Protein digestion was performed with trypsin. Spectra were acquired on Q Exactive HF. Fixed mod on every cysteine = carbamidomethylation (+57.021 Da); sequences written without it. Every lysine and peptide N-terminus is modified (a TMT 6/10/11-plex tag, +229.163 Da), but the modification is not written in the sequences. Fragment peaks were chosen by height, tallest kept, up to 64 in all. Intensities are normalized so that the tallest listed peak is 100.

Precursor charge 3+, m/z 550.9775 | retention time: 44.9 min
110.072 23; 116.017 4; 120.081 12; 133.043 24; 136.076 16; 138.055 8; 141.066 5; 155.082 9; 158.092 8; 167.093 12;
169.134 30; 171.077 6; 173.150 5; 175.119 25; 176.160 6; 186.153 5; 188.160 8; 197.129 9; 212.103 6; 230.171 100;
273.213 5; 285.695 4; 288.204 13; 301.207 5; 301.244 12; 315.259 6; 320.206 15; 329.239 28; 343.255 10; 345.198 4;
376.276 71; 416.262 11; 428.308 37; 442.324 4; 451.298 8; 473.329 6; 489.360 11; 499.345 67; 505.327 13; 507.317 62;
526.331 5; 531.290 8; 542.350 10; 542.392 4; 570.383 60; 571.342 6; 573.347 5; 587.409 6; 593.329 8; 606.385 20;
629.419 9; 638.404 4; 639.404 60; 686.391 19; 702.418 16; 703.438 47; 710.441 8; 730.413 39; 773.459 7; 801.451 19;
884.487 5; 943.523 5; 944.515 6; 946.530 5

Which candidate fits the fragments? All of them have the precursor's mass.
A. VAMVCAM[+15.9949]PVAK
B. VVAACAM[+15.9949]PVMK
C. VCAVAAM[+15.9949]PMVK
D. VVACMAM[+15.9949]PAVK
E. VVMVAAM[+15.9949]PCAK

The peptide is VVAACAM[+15.9949]PVMK (B). How many b and y ions match? 2 for A, 10 for B, 6 for C, 4 for D and 3 for E.

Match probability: 99%
Fragment assignments: 133.04 (C(cam) immonium) | 169.13 (PV-CO internal) | 197.13 (PV internal) | 230.17 (tag ion) | 301.24 (a1) | 329.24 (b1) | 376.28 (y1) | 428.31 (b2) | 499.35 (b3) | 507.32 (y2) | 570.38 (b4) | 606.39 (y3) | 702.42 (a5) | 703.44 (y4) | 730.41 (b5) | 773.46 (a6) | 801.45 (b6) | 884.49 (b7-CH4SO)